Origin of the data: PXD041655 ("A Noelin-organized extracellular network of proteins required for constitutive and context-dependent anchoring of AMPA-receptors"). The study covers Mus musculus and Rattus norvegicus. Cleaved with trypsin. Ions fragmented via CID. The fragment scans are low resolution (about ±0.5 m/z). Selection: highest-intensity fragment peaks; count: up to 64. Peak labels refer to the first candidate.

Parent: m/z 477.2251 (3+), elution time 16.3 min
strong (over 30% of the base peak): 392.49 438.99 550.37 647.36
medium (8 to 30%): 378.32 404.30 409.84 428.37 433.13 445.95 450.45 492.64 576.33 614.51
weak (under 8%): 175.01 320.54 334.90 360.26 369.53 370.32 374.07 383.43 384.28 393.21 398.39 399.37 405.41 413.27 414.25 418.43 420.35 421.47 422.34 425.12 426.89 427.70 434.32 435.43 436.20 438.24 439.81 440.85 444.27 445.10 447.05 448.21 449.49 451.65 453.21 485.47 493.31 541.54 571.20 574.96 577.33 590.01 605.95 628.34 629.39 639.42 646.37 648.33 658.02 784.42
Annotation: y3 +ANR at 360.26, y5 +N(deam)T at 576.33, y6 +A at 647.36, y7 +H at 784.42, y9(2+) +SL at 492.64, y10(2+) +D at 550.37, y11(2+) +K at 614.51, y12(3+) +S at 438.99, b6 at 646.37, b7(2+) +H at 392.49, y12-H2O(3+) at 433.13, y11-H2O(3+) or y11-NH3(3+) at 404.30, y5 13C at 577.33, y6 13C at 648.33
Candidate sequences:
#1 DSKDSLHAN(deam)TANR - fair
#2 DSKDSLHANTAN(deam)R - speculative
Too few site-determining ions to place the modification firmly.